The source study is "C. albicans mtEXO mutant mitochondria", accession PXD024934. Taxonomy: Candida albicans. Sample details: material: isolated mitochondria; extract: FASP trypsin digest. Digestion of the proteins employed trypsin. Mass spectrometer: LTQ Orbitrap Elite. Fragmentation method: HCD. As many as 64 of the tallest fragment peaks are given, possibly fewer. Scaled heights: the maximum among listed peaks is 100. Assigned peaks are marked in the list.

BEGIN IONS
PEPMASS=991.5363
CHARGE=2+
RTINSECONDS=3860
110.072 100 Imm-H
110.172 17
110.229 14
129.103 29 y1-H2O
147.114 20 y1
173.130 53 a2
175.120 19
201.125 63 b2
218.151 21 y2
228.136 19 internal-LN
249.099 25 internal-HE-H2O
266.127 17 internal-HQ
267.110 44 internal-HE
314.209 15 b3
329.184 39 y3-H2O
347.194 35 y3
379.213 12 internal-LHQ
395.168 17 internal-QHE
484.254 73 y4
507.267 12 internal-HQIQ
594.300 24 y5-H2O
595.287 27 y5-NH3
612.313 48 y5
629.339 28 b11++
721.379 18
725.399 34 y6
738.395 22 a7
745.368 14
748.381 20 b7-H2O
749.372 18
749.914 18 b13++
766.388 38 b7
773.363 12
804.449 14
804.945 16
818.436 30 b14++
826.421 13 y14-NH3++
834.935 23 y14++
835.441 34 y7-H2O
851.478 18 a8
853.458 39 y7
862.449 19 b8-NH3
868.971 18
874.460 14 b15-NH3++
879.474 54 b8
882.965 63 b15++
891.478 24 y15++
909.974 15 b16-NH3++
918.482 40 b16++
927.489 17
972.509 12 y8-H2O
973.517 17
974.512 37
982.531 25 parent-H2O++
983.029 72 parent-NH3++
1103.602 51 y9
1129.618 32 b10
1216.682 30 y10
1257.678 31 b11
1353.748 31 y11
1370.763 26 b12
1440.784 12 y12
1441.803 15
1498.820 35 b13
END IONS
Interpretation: SLLNNSHLLHQIQHEAK - secure, 99%
Mods: none
Calculated monoisotopic mass: 1981.0494 Da
Intensity explained: 87%
Bonds covered: 13 of 16
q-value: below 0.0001
Order not fixed by the main ion series: S1-L2, L9-H10